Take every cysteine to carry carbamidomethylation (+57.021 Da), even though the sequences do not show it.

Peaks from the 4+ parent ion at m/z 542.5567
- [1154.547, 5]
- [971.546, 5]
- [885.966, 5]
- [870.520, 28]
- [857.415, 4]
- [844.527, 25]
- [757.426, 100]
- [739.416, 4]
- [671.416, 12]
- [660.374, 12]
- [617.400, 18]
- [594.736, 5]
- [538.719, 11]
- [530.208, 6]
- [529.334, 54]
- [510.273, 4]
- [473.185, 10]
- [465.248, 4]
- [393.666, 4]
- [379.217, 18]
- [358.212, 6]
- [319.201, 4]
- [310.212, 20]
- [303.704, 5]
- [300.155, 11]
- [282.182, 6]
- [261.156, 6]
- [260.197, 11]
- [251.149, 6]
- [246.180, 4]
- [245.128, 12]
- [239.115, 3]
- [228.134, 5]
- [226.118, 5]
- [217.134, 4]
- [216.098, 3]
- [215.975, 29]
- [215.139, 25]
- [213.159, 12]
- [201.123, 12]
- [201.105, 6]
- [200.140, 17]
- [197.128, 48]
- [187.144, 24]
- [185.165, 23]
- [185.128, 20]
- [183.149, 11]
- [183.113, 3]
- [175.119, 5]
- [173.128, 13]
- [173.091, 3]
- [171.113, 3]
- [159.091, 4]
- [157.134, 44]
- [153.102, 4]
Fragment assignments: 260.197 (y2 +LK) | 187.144 (y3^2+ +L) | 617.400 (y5 +PF) | 844.527 (y8 +GGI) | 885.966 (y16^2+) | 185.128 (b2 +AL) | 157.134 (a2)
Candidate: ALVITHGHEDHIGGIPFLLK
Chance of being right: 90%
Also possible: none
Mods: none
Precursor mass error: +1.3 ppm
Matched intensity: 19%
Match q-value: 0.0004
Source protein: Ribonuclease J (rnj, A0AAX1K145)

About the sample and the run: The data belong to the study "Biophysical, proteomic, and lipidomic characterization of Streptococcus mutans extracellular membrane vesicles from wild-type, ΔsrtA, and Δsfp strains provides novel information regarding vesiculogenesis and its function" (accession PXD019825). Organism(s): Streptococcus mutans serotype C. Recorded for this sample: material: cytoplasmic membrane; medium: Terleckyj defined medium; genotype: srtA deletion. The proteins underwent trypsin digestion. Instrument of acquisition: Q Exactive HF.